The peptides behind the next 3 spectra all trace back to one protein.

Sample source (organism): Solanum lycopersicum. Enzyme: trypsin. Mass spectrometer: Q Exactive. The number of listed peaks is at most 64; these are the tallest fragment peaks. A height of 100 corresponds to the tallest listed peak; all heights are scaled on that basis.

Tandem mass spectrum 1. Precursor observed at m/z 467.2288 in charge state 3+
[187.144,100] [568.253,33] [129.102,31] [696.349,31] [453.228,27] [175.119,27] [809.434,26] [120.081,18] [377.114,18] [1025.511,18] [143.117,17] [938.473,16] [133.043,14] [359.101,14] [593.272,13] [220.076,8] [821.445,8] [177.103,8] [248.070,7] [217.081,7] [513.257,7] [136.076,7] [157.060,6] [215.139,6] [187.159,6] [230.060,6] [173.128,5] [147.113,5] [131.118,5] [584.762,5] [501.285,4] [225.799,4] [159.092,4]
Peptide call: TLC[Carbamidomethyl]SELKDFMR (confident, 99%)
Annotated peaks:
120.08 F immonium
133.04 C(cam) immonium
175.12 y(1)
187.14 a(2)
215.14 b(2)
217.08 internal SE
220.08 internal C[Carbamidomethyl]S-CO
230.06 internal C[Carbamidomethyl]S-H2O
248.07 internal C[Carbamidomethyl]S
359.10 internal C[Carbamidomethyl]SE-H2O
377.11 internal C[Carbamidomethyl]SE
453.23 y(3)
513.26 y(8)++
568.25 y(4)
584.76 y(9)-NH3++
593.27 y(9)++
696.35 y(5)
809.43 y(6)
938.47 y(7)
1025.51 y(8)

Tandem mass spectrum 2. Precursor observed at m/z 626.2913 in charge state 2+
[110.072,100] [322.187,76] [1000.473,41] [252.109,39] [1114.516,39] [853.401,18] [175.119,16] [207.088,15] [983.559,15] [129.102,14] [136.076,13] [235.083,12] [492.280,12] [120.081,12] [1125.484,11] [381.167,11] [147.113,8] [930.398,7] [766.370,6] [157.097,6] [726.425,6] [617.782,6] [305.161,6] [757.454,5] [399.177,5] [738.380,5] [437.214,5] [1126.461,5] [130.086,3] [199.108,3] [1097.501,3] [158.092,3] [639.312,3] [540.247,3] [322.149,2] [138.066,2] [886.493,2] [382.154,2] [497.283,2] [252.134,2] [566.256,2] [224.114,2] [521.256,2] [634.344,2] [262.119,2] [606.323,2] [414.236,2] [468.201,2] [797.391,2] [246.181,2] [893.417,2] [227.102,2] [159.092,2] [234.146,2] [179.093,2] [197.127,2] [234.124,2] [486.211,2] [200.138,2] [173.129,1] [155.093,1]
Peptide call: HNFSSIEDFR (confident, 99%)
Annotated peaks:
110.07 H immonium
120.08 F immonium
158.09 y(1)-NH3
175.12 y(1)
224.11 a(2)
234.12 internal NF-CO
235.08 b(2)-NH3
252.11 b(2)
262.12 internal NF
305.16 y(2)-NH3
322.19 y(2)
381.17 b(3)-H2O
382.15 b(3)-NH3
399.18 b(3)
437.21 y(3)
468.20 b(4)-H2O
486.21 b(4)
566.26 y(4)
617.78 precursor-NH3++
766.37 y(6)
853.40 y(7)
930.40 b(8)
1000.47 y(8)
1114.52 y(9)

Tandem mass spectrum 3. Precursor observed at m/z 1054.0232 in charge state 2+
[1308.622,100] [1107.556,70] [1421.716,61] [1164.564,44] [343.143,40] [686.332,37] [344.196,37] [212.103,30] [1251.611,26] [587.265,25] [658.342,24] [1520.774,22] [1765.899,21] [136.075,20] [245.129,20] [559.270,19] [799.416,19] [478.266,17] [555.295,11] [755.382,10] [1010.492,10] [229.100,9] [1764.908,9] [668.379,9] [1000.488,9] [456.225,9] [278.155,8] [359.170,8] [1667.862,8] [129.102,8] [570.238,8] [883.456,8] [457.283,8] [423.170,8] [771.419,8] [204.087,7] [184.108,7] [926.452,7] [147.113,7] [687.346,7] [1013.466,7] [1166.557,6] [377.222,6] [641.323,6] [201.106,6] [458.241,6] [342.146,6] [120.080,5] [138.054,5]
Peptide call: MPNPFVIGSGPPGTNYTVMK (confident, 99%)
Annotated peaks:
120.08 F immonium
129.10 y(1)-H2O
136.08 Y immonium
147.11 y(1)
184.11 internal PN-CO
201.11 a(2)
212.10 internal PN
229.10 b(2)
245.13 internal PF
278.16 y(2)
343.14 b(3)
344.20 internal PFV
359.17 internal NPF
377.22 y(3)
423.17 b(4)-NH3
456.23 internal PNPF
457.28 internal PFVI
458.24 internal NPFV
478.27 y(4)
555.30 internal PNPFV
559.27 a(5)
570.24 b(5)-NH3
587.27 b(5)
641.32 y(5)
658.34 a(6)
668.38 internal PNPFVI
686.33 b(6)
755.38 y(6)
771.42 a(7)
799.42 b(7)
926.45 b(9)-NH3
1000.49 b(10)
1010.49 y(9)
1107.56 y(10)
1164.56 y(11)
1251.61 b(13)
1308.62 y(13)
1421.72 y(14)
1520.77 y(15)
1667.86 y(16)
1764.91 y(17)

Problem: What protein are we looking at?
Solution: dihydropyrimidine dehydrogenase (NADP(+)) (PYD1A, Q8H6B5).

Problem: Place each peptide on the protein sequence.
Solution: MPNPFVIGSGPPGTNYTVMK (63-82), TLCSELKDFMR (356-366), HNFSSIEDFR (368-377).

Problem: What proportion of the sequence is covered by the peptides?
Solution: 41 of 429 amino acid residues (10%).